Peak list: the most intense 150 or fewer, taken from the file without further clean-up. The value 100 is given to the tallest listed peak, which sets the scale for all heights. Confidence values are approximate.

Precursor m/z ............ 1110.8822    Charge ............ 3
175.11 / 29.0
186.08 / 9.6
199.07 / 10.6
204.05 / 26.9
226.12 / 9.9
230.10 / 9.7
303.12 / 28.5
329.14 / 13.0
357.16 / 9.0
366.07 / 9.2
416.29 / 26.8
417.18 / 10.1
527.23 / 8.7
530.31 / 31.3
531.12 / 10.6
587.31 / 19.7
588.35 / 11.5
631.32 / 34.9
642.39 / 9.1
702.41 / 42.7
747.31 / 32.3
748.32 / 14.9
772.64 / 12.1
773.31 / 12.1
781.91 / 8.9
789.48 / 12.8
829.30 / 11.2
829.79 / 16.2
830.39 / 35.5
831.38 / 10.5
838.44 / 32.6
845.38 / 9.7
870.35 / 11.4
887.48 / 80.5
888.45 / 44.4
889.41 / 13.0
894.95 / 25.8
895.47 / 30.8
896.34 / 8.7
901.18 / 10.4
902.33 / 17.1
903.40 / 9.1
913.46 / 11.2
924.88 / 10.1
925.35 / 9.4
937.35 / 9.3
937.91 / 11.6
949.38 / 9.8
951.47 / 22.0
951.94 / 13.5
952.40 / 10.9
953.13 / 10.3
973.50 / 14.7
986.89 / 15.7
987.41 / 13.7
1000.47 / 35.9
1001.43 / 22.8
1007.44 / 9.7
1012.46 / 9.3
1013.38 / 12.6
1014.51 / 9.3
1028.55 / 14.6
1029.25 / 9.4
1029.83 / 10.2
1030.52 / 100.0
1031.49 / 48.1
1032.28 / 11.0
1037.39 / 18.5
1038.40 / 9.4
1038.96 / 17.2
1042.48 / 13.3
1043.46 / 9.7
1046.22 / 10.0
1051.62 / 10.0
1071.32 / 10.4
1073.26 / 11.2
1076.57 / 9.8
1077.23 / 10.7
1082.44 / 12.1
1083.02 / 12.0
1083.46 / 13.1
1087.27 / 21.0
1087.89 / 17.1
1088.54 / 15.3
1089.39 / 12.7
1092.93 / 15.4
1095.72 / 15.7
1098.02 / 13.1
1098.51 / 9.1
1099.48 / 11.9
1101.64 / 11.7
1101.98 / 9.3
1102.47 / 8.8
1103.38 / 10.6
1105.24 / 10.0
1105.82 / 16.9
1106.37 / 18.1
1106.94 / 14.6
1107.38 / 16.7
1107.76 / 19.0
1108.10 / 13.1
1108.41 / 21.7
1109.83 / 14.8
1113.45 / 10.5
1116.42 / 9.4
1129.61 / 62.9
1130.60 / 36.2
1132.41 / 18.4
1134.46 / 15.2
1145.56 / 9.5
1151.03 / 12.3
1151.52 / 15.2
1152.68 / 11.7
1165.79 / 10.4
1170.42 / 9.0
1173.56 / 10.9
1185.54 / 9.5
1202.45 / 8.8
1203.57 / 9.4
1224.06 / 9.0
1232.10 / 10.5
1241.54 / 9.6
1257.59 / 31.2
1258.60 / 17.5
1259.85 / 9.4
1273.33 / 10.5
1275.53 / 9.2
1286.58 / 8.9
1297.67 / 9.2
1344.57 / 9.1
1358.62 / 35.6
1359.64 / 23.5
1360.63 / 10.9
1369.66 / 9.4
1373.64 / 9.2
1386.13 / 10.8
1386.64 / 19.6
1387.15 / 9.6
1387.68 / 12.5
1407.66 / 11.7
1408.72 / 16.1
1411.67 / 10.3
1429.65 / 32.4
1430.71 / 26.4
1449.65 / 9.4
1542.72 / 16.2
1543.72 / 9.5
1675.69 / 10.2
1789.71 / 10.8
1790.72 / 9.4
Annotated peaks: 175.11 [y1 +R], 303.12 [y2 +Q], 416.29 [y3 +L], 530.31 [y4 +N], 631.32 [y5 +T], 702.41 [y6 +A], 830.39 [y7 +Q], 887.48 [y8 +G], 1030.52 [y9 +E[Methyl]], 1129.61 [y10 +V], 1257.59 [y11 +Q], 1358.62 [y12 +T], 1429.65 [y13 +A], 1542.72 [y14 +L], 1029.83 [y19++], 587.31 [b5], 747.31 [b6 +C[Carbamidomethyl]], 1000.47 [b9 +PGV], 781.91 [b15++], 1675.69 [b16 +L], 838.44 [b16++], 894.95 [b17++ +L], 951.47 [b18++ +L], 986.89 [b19++ +A], 1101.64 [b21++ +TQ], 1151.03 [b22++ +V], 1012.46 [y9-H2O], 1411.67 [y13-H2O], 417.18 [y3 isotope], 531.12 [y4 isotope], 748.32 [b6 isotope], 831.38 [y7 isotope], 888.45 [y8 isotope], 1001.43 [b9 isotope], 1031.49 [y9 isotope], 1130.60 [y10 isotope], 1258.60 [y11 isotope], 1359.64 [y12 isotope], 1430.71 [y13 isotope], 1543.72 [y14 isotope]
Ranking: {"VREAMC[Carbamidomethyl]PGVSGEDSSLLLATQVE[Methyl]GQATNLQR": 0.90}
Chemical formula: C137H232N42O50S2 | Calculated mass: 3329.6344 Da | Mass error: -2.9 ppm | Matched intensity: 46% | Bond coverage: 20 of 30 | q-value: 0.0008

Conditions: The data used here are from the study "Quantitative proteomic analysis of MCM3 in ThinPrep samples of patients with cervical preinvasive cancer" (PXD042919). The material is from Homo sapiens. Sample details: material: cervical cytology cells (ThinPrep liquid-based sample); method: Orbitrap Fusion, DDA. Proteolysis: trypsin. Fragments were measured at unit resolution, so match them within 0.5 m/z.